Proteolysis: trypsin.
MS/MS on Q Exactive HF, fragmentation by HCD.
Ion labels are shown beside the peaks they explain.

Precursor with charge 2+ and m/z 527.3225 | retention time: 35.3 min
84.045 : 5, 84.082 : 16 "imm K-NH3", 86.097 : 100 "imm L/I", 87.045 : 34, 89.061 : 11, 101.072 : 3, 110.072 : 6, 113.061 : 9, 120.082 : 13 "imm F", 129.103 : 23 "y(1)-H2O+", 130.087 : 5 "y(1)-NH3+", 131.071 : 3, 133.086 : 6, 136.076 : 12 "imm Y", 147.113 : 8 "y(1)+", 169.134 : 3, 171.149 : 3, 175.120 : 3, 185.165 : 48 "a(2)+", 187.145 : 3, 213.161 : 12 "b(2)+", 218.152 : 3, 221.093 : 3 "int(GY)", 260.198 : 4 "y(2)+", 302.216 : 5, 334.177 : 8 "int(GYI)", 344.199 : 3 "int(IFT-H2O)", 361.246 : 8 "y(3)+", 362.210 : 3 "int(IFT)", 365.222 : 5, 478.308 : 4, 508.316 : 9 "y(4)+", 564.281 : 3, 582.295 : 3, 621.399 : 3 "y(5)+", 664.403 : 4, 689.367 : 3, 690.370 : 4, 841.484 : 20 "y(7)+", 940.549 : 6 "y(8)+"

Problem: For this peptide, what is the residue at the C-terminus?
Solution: K, that is, lysine.

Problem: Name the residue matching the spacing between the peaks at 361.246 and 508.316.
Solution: The observed gap, 147.070, agrees with the residue mass of phenylalanine (F), 147.068.

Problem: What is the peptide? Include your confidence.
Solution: IVGYIFTLK
ID confidence: very high

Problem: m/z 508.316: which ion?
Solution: At m/z 508.316 the ion is y(4)+, which denotes the last 4 residues (FTLK), charge 1+.

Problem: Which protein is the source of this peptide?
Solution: Platelet-activating factor acetylhydrolase (PLA2G7, A0A452R793, Ursus americanus), residues 366 to 374 (not unique: other genes encoding it, 1).